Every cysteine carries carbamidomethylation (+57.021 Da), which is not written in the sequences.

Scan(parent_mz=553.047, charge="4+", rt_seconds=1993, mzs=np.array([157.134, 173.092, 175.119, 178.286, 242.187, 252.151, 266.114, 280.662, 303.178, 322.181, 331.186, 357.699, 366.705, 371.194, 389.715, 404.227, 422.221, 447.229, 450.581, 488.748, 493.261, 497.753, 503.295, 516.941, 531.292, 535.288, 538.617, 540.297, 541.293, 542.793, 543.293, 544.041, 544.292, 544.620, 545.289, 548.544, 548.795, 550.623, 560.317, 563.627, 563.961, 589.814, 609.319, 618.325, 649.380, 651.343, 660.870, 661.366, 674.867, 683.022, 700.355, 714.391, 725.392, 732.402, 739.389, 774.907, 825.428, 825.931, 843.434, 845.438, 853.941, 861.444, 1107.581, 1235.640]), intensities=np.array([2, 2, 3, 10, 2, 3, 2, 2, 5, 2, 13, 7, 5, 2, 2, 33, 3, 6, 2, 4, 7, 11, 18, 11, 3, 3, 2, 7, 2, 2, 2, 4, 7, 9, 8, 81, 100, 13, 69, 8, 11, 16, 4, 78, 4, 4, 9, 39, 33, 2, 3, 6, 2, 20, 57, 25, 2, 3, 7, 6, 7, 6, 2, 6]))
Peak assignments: 173.09 (int. AT), 175.12 (y1), 252.15 (y4(2+)), 280.66 (y5(2+)), 303.18 (y2), 322.18 (y6-H2O(2+)), 331.19 (y6(2+)), 357.70 (y7-H2O(2+)), 366.71 (y7(2+)), 371.19 (int. AGIE), 389.72 (b6(2+)), 404.23 (y3), 422.22 (y8-H2O(2+)), 447.23 (b7(2+)), 488.75 (b8-H2O(2+)), 493.26 (b13(3+)), 497.75 (b8(2+)), 503.30 (y4), 516.94 (b14(3+)), 542.79 (y11-H2O(2+)), 543.29 (y5-NH3), 545.29 (b9-H2O(2+)), 548.54 (p-H2O(4+)), 548.80 (p-NH3(4+)), 550.62 (b15(3+)), 560.32 (y5), 589.81 (b10(2+)), 609.32 (b11-H2O(2+)), 618.33 (b11(2+)), 649.38 (b5), 661.37 (y6), 674.87 (b12(2+)), 714.39 (y7-H2O), 732.40 (y7), 739.39 (b13(2+)), 774.91 (b14(2+)), 825.43 (b15(2+)), 825.93 (b15(2+)+i), 843.43 (y8-H2O), 853.94 (b16(2+)), 861.44 (y8), 1107.58 (b9), 1235.64 (b11)
What it could be:
  IIREHEDTLAGIEATGVTQR, probability 99%
Modified residues: none
Molecular formula: C93H157N29O33
Backbone bonds with an ion: 15 of 19
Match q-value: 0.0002
Protein: Protein YciN (yciN, P0AB63)
Residues: 20-39

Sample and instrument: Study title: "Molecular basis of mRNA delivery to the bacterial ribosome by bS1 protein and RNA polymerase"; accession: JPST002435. The sample originates from Escherichia coli. Conditions of this sample: fraction: peptide SEC fraction 8. Digest: trypsin. Fragmentation by HCD; spectra measured on Orbitrap Fusion Lumos.